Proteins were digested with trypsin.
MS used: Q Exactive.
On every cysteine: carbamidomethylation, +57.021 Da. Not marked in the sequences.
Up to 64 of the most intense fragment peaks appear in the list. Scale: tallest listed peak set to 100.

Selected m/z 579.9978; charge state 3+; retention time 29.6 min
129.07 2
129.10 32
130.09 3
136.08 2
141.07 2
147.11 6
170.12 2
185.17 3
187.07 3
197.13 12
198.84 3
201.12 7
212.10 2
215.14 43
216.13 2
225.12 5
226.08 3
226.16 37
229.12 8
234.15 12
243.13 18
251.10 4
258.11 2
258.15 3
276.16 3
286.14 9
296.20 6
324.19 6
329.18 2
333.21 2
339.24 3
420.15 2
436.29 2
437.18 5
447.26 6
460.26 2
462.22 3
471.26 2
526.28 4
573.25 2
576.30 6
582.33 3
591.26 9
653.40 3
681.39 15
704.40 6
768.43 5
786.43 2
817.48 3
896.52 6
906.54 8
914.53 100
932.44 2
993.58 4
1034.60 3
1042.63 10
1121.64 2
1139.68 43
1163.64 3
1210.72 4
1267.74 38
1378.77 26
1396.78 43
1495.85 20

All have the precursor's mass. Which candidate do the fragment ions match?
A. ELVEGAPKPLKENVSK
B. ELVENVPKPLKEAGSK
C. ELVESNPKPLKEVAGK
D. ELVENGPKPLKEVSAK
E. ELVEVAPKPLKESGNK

A - ELVEGAPKPLKENVSK. Matched b and y fragment ions: 15 for A, 6 for B, 5 for C, 5 for D and 5 for E.

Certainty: very high
Peak assignments: y1 +K at 147.11; y2 +S at 234.15; y3 +V at 333.21; y4 +N at 447.26; y5 +E at 576.30; y6 +K at 704.40; y7 +L at 817.48; y8 +P at 914.53; y9 +K at 1042.63; y10 +P at 1139.68; y11 +A at 1210.72; y12 +G at 1267.74; y13 +E at 1396.78; y14 +V at 1495.85; b2 +EL at 243.13; y1-H2O at 129.10; y1-NH3 at 130.09; y2-H2O at 216.13; y8-H2O at 896.52; y13-H2O at 1378.77; b2-H2O at 225.12; b3-H2O at 324.19; a2 at 215.14; int GA at 129.07; int EG at 187.07; int VE-CO at 201.12; int PK at 226.16; int VE at 229.12; int EGA at 258.11; int KE at 258.15; int VEG at 286.14; int KPL at 339.24; int PKPL at 436.29; int KENV at 471.26; int PLKEN at 582.33; int PLKENV at 681.39